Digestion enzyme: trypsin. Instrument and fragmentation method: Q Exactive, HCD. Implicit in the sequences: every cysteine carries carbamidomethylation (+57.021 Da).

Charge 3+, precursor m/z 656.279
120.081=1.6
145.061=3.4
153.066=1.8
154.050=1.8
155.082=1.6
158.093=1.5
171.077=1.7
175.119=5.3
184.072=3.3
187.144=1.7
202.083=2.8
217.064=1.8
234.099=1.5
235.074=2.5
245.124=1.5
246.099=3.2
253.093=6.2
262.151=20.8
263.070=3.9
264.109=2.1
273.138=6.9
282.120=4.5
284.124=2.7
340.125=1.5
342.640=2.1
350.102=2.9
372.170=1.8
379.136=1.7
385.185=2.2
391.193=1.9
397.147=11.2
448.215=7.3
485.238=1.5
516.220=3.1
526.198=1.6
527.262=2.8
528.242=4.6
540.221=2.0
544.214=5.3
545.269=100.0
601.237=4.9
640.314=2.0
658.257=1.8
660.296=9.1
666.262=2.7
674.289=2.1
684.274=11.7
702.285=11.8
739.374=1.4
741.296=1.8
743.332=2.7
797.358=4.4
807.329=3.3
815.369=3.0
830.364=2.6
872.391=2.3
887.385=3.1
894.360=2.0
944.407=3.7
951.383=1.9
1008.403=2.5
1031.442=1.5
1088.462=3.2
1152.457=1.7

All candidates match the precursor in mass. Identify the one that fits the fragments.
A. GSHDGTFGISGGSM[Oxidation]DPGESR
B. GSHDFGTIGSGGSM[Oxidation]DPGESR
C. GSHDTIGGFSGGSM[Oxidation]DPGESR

Choice B (GSHDFGTIGSGGSM[Oxidation]DPGESR). Matched b and y fragment ions: 16 for A, 20 for B and 15 for C.

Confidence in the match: 0.99
Annotation: 175.12 = y1 +R; 262.15 = y2 +S; 391.19 = y3 +E; 448.22 = y4 +G; 545.27 = y5 +P; 273.14 = y5++; 660.30 = y6 +D; 807.33 = y7 +M[Oxidation]; 894.36 = y8 +S; 951.38 = y9 +G; 1008.40 = y10 +G; 1152.46 = y12 +GS; 145.06 = b2 +GS; 282.12 = b3 +H; 397.15 = b4 +D; 544.21 = b5 +F; 601.24 = b6 +G; 702.29 = b7 +T; 815.37 = b8 +I; 872.39 = b9 +G; 158.09 = y1-NH3; 245.12 = y2-NH3; 527.26 = y5-H2O; 528.24 = y5-NH3; 743.33 = y7-CH4SO; 830.36 = y8-CH4SO; 887.39 = y9-CH4SO; 944.41 = y10-CH4SO; 1031.44 = y11-CH4SO; 1088.46 = y12-CH4SO; 264.11 = b3-H2O; 379.14 = b4-H2O; 684.27 = b7-H2O; 342.64 = b7-H2O++; 797.36 = b8-H2O; 516.22 = a5; 674.29 = a7; 155.08 = internal-PG; 184.07 = internal-GSG-H2O; 202.08 = internal-GSG; 217.06 = internal-SM[Oxidation]-H2O; 235.07 = internal-SM[Oxidation]; 253.09 = internal-HD; 263.07 = internal-M[Oxidation]D; 284.12 = internal-PGE; 340.13 = internal-SHD; 350.10 = internal-SM[Oxidation]D; 120.08 = Imm-F